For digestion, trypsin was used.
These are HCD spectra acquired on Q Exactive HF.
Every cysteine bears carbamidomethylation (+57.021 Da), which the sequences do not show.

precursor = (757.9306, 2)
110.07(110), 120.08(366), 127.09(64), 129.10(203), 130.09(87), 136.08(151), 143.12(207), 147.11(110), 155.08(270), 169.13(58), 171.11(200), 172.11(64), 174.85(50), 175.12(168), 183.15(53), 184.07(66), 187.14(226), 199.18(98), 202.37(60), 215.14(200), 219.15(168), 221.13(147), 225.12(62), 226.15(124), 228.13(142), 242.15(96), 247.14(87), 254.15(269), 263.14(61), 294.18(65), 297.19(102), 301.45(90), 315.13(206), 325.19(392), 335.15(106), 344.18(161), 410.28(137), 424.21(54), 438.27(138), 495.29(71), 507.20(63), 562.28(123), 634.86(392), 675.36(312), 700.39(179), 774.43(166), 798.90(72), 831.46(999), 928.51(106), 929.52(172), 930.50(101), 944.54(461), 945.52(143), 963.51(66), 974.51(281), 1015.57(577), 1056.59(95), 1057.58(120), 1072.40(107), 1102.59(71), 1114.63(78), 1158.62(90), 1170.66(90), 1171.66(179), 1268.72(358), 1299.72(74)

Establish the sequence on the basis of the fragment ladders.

The precursor, m/z 757.9306 with charge state 2+, has neutral mass 1513.847 Da.

y series, C-terminal end first, starting from the mass of water plus a proton (19.018):
y1 175.12: +156.10 = R
y? 562.28: +387.16 = an open gap
y? 675.36: +113.08 = L/I
y? 774.43: +99.07 = V
y? 831.46: +57.03 = G
y? 944.54: +113.08 = L/I
y? 1015.57: +71.03 = A
y? 1114.63: +99.06 = V
y? 1171.66: +57.03 = G
y? 1268.72: +97.06 = P
MH+ - last y ion: 246.13 = a gap that could be F + V

Result: <gap 246.13>PGVALGVL<gap 387.16>R, incomplete where a mass is shown. L is written for L/I.

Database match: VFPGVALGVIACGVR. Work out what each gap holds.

246.13 Da is VF, whose residues add up to 246.137.
387.16 Da is AC(cam)GV, whose residues add up to 387.158.
The whole peptide comes to 1513.844 Da, against 1513.847 measured.

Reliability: 0.99
Fragment assignments: 120.08 imm. F, 127.09 internal-PG-28, 143.12 internal-VA-28, 155.08 internal-PG, 171.11 internal-VA, 175.12 y1, 219.15 a2, 228.13 internal-GVA, 242.15 internal-ALG, 247.14 b2, 254.15 internal-PGV, 325.19 internal-PGVA, 438.27 internal-PGVAL, 495.29 internal-PGVALG, 562.28 y5, 634.86 y13^2, 675.36 y6, 774.43 y7, 831.46 y8, 944.54 y9, 1015.57 y10, 1114.63 y11, 1171.66 y12, 1268.72 y13